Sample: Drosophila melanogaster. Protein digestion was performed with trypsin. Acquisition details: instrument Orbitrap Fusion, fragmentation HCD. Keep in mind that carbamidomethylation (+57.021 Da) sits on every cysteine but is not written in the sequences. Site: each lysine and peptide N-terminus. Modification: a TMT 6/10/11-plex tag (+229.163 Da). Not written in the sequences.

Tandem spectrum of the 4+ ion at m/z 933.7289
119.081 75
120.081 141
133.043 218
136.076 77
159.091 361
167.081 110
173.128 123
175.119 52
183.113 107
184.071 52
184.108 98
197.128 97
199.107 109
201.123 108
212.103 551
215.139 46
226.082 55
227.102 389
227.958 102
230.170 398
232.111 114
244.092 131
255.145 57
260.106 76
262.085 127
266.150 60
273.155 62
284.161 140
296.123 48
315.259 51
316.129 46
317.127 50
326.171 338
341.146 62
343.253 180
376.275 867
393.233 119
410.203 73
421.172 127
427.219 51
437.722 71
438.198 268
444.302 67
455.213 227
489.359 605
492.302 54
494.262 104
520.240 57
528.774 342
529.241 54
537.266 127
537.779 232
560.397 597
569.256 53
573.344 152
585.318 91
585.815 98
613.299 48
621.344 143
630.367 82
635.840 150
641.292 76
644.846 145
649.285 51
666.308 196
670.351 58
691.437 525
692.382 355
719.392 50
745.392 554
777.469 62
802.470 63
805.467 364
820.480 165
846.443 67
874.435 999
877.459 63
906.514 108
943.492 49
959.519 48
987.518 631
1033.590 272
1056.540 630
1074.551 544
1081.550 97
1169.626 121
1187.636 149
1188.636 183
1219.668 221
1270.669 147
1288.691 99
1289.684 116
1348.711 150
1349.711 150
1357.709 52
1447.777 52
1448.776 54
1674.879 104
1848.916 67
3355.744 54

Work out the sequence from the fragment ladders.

The uncharged mass of the precursor at m/z 933.7289 (4+) is 3730.886 Da.

Starting from water plus a proton (19.018), the y series reads from the C-terminus:
y1 376.275: +357.257 = K(+229.16)
y2 489.359: +113.084 = L/I
y3 560.397: +71.038 = A
y4 691.437: +131.040 = M
y5 820.480: +129.043 = E
y7 1033.590: +213.110 = perhaps G + R, or N + V (order unknown)
y8 1219.668: +186.078 = W
y9 1348.711: +129.043 = E
y10 1447.777: +99.066 = V
The whole peptide (MH+) lies 2284.12 above the last y ion, matching a stretch that the mass alone does not identify

We read the b series from the N-terminus, starting from a proton (1.007):
b1 343.253: +342.246 = L/I with the terminal +229.16
b2 444.302: +101.049 = T
b3 573.344: +129.042 = E
b4 630.367: +57.023 = G
b5 745.392: +115.025 = D
b6 874.435: +129.043 = E
b7 987.518: +113.083 = L/I
b8 1074.551: +87.033 = S
b9 1187.636: +113.085 = L/I
b10 1288.691: +101.055 = T

From b 1288.691, y 1447.777 and the neutral mass: 996.43 = a stretch that the mass alone does not identify

From these steps alone: LTEGDELSLT[996.43 Da]VEW[213.110 Da]EMALK. Any L could be I.

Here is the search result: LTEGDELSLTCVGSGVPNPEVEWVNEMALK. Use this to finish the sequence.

Gap 996.43 -> C[+57.0215]VGSGVPNPE (996.433)
Gap 213.110 -> VN (213.111)
The whole peptide comes to 3730.884 Da, against 3730.886 measured.

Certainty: 99%
Fragment matches: 133.043 is C(cam) immonium, 159.091 is W immonium, 173.128 is int. LS-CO, 183.113 is int. LS-H2O, 184.108 is int. PN-CO, 197.128 is int. VP, 199.107 is int. PE-CO, 201.123 is int. LS, 212.103 is int. PN, 215.139 is int. LT, 226.082 is int. NE-H2O, 227.102 is int. PE, 230.170 is cleaved tag, 232.111 is int. CV-CO, 244.092 is int. NE, 260.106 is int. CV, 262.085 is int. TC, 315.259 is a1, 316.129 is int. EW, 317.127 is int. CVG, 326.171 is int. PEV, 341.146 is int. NPE, 343.253 is b1, 376.275 is y1, 438.198 is int. PNPE, 444.302 is b2, 455.213 is int. PEVE, 489.359 is y2, 529.241 is int. EWVN, 537.266 is int. PNPEV, 560.397 is y3, 573.344 is b3, 630.367 is b4, 641.292 is int. PEVEW, 666.308 is int. PNPEVE, 691.437 is y4, 745.392 is b5, 802.470 is y5-H2O, 820.480 is y5, 846.443 is a6, 874.435 is b6, 959.519 is a7, 987.518 is b7, 1033.590 is y7, 1056.540 is b8-H2O, 1074.551 is b8, 1169.626 is b9-H2O, 1187.636 is b9, 1188.636 is b9 iso1, 1219.668 is y8, 1270.669 is b10-H2O, 1288.691 is b10, 1289.684 is b10 iso1, 1348.711 is y9, 1349.711 is y9 iso1, 1447.777 is y10, 1448.776 is y10 iso1